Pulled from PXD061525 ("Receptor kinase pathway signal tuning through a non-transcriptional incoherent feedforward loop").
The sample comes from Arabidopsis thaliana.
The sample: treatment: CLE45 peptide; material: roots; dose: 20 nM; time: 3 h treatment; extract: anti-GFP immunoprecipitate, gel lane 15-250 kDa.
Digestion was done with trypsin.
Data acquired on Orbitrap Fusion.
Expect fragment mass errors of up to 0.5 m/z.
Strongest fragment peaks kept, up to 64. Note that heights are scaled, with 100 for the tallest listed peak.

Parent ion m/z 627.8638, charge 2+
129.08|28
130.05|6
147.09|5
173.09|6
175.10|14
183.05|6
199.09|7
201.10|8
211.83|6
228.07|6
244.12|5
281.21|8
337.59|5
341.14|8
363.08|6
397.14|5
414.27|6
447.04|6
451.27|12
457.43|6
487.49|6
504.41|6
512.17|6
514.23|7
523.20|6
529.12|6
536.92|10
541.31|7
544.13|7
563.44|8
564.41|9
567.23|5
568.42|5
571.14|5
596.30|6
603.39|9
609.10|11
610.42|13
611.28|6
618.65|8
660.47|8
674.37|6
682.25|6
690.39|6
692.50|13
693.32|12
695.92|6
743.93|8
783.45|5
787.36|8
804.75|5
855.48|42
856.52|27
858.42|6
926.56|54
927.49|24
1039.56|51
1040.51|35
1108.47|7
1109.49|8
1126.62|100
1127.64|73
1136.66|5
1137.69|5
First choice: KSLAYQIIYR (confidence 99%)
Error: -0.1 ppm
Share of listed intensity explained: 59%
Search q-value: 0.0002
Order taken from the database: I8-Y9
Explained peaks:
175.10  y1
199.09  b2-NH3
451.27  y3
563.44  b5
564.41  y4
618.65  precursor-H2O++
692.50  y5
787.36  b7-NH3
855.48  y6
856.52  y6 13C
926.56  y7
927.49  y7 13C
1039.56  y8
1040.51  y8 13C
1126.62  y9
1127.64  y9 13C